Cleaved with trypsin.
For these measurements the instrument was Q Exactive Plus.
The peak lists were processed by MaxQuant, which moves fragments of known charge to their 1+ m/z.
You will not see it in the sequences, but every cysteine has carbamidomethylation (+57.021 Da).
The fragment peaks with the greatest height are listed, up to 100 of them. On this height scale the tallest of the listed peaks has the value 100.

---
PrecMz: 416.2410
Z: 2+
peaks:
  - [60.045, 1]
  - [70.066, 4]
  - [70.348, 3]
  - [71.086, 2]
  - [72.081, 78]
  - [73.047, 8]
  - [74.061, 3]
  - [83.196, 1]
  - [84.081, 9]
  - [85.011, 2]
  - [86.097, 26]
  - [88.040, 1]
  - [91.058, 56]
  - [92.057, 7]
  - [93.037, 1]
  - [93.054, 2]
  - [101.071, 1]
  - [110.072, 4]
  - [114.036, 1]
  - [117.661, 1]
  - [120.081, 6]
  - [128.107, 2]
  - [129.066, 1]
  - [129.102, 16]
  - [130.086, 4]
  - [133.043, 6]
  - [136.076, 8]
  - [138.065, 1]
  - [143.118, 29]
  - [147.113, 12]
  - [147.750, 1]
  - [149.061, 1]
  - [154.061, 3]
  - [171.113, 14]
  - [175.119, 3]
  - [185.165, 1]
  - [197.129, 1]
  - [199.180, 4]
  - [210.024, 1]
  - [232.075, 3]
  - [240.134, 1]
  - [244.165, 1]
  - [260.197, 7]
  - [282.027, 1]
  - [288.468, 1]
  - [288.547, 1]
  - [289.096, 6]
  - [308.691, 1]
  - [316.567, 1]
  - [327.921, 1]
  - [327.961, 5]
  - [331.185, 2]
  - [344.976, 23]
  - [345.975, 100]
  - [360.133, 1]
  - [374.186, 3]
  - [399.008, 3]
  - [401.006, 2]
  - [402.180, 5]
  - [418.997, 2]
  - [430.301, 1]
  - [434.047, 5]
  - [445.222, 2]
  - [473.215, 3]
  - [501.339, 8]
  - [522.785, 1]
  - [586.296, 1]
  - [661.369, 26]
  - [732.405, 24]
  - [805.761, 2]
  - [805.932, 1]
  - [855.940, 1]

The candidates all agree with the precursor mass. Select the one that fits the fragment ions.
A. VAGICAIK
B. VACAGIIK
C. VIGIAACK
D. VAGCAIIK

VACAGIIK, candidate B.

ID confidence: confident, 99%
Fragment annotation: Imm-V = 72.08, Imm-K-NH3 = 84.08, Imm-L/I = 86.10, internal-AG-CO = 101.07, internal-AG = 129.07, y1-H2O = 129.10, y1-NH3 = 130.09, Imm-C(cam) = 133.04, a2 = 143.12, y1 = 147.11, b2 = 171.11, internal-AC = 232.08, y2 = 260.20, internal-CAG = 289.10, y6++ = 331.19, internal-ACAG = 360.13, a4 = 374.19, b4 = 402.18, y4 = 430.30, y5 = 501.34, y6 = 661.37, y7 = 732.41